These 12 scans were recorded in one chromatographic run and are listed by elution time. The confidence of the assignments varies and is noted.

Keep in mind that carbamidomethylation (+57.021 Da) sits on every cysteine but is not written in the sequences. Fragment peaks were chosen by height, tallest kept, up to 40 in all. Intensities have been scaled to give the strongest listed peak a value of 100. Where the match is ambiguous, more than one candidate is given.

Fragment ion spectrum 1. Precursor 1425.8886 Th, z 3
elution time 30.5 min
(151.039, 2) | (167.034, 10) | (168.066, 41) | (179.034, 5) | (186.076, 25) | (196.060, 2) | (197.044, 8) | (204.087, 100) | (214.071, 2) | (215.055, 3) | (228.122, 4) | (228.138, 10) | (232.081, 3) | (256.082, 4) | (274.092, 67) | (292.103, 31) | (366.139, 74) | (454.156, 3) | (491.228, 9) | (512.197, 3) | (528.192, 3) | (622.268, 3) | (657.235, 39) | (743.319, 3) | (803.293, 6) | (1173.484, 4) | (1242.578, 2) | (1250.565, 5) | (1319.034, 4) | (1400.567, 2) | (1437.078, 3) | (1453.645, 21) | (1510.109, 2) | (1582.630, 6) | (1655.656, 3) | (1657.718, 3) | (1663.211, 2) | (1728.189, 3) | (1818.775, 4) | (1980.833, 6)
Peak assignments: 204.087 = HexNAc oxonium; 366.139 = HexHexNAc oxonium; 274.092 = NeuAc-H2O oxonium; 168.066 = HexNAc-2H2O oxonium; 657.235 = HexHexNAcNeuAc oxonium; 292.103 = NeuAc oxonium; 186.076 = HexNAc-H2O oxonium; 1453.645 = Y1; 491.228 = y4; 1980.833 = Y4; 1250.565 = Y0; 1818.775 = Y3; 528.192 = Hex2HexNAc oxonium; 622.268 = y5; 512.197 = HexHexNAcFuc oxonium; 743.319 = b7-NH3
Suggested sequence: LGNWSAMPSCK, glycosylated (about 3024 Da of glycan, composition uncertain), taking the precursor as the M+1 isotope peak (good)

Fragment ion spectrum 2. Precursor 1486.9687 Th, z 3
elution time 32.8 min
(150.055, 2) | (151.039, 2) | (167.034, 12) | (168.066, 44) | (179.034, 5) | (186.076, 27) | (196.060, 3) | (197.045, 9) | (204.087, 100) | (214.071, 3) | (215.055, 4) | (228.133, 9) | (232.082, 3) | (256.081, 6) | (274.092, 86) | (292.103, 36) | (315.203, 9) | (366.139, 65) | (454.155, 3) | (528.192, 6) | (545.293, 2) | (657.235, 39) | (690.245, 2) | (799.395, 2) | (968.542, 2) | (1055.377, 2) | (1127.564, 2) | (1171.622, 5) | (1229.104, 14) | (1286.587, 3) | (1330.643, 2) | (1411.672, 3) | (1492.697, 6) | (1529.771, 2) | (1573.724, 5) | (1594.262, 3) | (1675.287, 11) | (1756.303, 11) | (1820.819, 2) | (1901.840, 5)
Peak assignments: no ion series assigned
Suggested sequence: unidentified

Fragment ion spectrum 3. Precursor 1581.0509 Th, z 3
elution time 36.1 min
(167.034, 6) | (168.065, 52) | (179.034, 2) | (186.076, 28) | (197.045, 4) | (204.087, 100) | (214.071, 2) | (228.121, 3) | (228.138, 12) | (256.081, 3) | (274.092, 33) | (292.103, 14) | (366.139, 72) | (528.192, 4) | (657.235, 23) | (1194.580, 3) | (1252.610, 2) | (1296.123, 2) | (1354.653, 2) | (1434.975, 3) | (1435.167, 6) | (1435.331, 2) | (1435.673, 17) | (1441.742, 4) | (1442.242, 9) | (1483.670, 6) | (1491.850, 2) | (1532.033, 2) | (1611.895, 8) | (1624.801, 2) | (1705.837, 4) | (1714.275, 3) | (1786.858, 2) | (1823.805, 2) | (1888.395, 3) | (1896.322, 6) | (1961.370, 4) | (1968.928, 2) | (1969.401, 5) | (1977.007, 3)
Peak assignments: no ion series assigned
Suggested sequence: no confident match

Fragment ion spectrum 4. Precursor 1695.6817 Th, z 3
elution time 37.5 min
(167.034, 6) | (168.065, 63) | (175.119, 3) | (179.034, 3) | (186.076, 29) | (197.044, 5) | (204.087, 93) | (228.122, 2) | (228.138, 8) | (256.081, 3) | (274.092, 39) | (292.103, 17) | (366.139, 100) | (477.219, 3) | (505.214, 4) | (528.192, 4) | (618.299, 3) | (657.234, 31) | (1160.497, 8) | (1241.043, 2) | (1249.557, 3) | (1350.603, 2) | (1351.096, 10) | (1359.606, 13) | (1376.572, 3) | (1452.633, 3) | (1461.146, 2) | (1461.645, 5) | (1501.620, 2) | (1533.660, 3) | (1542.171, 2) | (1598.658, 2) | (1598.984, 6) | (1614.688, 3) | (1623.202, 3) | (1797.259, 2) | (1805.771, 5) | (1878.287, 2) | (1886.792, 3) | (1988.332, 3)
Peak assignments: no ion series assigned
Suggested sequence: unassigned

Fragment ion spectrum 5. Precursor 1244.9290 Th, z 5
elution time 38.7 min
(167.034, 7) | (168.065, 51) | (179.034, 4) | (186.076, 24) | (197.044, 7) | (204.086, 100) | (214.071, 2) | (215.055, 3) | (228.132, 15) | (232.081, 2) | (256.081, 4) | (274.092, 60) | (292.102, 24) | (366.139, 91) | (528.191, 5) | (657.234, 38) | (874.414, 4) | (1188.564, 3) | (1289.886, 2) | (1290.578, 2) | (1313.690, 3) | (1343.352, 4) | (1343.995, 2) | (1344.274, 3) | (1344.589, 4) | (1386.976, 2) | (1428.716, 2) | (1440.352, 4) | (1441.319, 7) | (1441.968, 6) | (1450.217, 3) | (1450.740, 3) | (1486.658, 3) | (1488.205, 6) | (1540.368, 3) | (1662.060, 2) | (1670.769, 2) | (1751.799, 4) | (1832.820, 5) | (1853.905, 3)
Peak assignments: no ion series assigned
Suggested sequence: unidentified

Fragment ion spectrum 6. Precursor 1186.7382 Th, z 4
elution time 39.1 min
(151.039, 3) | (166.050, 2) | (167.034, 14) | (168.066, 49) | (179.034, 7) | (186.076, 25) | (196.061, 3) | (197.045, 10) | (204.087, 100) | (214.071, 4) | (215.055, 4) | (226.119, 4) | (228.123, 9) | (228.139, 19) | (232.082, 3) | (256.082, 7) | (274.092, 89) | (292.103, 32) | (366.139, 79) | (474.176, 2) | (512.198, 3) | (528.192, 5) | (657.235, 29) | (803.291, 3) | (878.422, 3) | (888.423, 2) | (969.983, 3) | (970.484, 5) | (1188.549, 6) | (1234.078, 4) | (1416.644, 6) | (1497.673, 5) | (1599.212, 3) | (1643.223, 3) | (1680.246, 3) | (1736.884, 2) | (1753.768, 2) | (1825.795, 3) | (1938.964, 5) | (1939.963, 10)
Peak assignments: no ion series assigned
Suggested sequence: no confident match

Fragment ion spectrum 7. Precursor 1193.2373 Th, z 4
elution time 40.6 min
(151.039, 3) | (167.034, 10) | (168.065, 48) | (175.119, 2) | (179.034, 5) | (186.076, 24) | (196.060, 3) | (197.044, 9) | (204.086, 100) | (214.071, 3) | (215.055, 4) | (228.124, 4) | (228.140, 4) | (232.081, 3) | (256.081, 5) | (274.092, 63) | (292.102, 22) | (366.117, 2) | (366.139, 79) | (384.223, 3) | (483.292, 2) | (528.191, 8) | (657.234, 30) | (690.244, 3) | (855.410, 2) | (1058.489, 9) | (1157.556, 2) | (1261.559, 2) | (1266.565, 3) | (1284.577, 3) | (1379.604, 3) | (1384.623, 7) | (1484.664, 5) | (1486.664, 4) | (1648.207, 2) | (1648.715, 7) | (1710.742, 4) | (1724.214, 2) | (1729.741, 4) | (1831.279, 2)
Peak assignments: 204.086 = HexNAc oxonium; 366.139 = HexHexNAc oxonium; 274.092 = NeuAc-H2O oxonium; 168.065 = HexNAc-2H2O oxonium; 657.234 = HexHexNAcNeuAc oxonium; 186.076 = HexNAc-H2O oxonium; 292.102 = NeuAc oxonium; 528.191 = Hex2HexNAc oxonium; 1384.623 = Y1^2; 1648.715 = Y4^2 iso1; 1710.742 = b15; 1284.577 = b11; 384.223 = b4; 1266.565 = b11-H2O; 1648.207 = Y4^2; 483.292 = b5; 175.119 = y1; 855.410 = y7; 366.117 = SMM(ox) internal
Suggested sequence: ALQAVYSMM(ox)SWPDDVPPEGWN(HexNAc4Hex5NeuAc2)R (good)
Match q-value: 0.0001

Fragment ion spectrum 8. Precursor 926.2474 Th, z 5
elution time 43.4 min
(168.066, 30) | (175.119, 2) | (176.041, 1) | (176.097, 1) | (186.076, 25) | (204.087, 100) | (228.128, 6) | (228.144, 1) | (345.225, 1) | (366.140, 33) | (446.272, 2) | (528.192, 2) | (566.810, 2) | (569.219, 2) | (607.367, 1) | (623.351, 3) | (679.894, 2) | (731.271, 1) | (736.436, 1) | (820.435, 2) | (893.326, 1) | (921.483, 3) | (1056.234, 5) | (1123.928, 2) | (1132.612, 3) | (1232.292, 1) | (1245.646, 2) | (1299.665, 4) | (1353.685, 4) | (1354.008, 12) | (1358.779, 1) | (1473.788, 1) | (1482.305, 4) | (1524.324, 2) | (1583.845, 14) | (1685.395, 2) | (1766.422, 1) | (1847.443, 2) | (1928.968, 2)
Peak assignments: 204.087 = HexNAc oxonium; 366.140 = HexHexNAc oxonium; 168.066 = HexNAc-2H2O oxonium; 186.076 = HexNAc-H2O oxonium; 1583.845 = Y1^2; 1056.234 = Y1^3; 1482.305 = Y0^2; 1132.612 = b10; 921.483 = y8; 623.351 = b11^2; 566.810 = b10^2; 679.894 = b12^2; 175.119 = y1; 1123.928 = Y2^3; 528.192 = Hex2HexNAc oxonium; 1685.395 = Y2^2; 446.272 = y4; 1847.443 = Y4^2; 820.435 = y7; 345.225 = y3; 1766.422 = Y3^2; 607.367 = b5; 736.436 = b13^2; 1358.779 = b12
Suggested sequence: LSLHRPALEDLLLGSEAN(HexNAc5Hex4)LTCTLTGLR (good)
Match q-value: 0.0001

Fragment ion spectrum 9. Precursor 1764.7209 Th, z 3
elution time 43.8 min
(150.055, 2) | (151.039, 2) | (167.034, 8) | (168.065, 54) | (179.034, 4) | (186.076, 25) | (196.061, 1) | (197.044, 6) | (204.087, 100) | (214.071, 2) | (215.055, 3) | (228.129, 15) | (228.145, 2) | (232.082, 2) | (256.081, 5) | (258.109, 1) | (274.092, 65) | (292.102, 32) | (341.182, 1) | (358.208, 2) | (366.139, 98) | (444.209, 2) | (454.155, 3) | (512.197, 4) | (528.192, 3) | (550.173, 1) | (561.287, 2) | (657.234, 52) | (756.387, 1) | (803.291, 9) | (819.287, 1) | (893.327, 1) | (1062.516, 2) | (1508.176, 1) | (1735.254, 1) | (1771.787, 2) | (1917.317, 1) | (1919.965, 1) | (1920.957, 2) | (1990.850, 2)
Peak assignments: no ion series assigned
Suggested sequence: no peptide assigned

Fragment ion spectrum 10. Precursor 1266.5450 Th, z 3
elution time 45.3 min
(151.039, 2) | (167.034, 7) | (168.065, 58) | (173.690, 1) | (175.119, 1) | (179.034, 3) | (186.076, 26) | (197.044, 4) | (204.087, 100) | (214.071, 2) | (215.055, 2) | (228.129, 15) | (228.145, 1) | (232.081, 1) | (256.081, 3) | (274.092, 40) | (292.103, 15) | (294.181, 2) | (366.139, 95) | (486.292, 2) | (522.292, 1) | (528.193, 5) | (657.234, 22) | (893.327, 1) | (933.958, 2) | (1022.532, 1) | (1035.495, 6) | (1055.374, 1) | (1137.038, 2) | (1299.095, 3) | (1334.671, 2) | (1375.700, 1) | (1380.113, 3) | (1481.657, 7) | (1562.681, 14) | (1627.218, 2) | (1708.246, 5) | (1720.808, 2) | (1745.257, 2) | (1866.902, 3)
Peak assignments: 204.087 = HexNAc oxonium; 366.139 = HexHexNAc oxonium; 168.065 = HexNAc-2H2O oxonium; 186.076 = HexNAc-H2O oxonium; 1035.495 = Y1^2; 528.193 = Hex2HexNAc oxonium; 1866.902 = Y0; 1299.095 = Y4^2; 1380.113 = Y5^2; 294.181 = y2; 933.958 = Y0^2; 1334.671 = y11-NH3; 1137.038 = Y2^2; 1720.808 = b15; 1022.532 = y8; 522.292 = y4
Suggested sequence: LGACNDTLQQLMEVFK plus an N-glycan near 1931 Da; its composition is open (good)

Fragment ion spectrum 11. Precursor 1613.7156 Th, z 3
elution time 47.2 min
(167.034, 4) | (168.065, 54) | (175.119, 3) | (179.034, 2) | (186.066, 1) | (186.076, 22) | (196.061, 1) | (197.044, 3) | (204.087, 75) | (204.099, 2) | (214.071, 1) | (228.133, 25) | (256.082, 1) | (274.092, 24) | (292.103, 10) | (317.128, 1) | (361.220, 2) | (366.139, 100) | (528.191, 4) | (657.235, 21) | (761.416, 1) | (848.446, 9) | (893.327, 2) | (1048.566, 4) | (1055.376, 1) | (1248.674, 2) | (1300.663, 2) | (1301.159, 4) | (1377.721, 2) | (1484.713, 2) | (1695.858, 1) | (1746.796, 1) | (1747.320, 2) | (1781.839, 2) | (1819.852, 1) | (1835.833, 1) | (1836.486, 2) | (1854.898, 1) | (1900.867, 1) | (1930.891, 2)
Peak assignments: no ion series assigned
Suggested sequence: unassigned

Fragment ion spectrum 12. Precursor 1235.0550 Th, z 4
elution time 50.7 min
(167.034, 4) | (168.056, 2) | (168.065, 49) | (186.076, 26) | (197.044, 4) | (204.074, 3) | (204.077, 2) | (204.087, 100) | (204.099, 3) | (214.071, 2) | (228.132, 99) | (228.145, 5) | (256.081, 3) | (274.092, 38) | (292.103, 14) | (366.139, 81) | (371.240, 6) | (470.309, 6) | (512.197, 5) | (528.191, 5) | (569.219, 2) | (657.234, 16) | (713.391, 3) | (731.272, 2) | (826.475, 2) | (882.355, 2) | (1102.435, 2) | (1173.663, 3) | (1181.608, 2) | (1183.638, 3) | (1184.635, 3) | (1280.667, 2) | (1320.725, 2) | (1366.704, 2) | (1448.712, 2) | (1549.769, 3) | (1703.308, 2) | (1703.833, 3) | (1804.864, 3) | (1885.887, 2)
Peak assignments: no ion series assigned
Suggested sequence: unidentified

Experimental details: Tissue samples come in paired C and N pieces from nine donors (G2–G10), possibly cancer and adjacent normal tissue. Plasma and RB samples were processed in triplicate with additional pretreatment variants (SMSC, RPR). Recorded for this sample: material: serum. Cleavage enzyme: trypsin. Precursors were fragmented using HCD.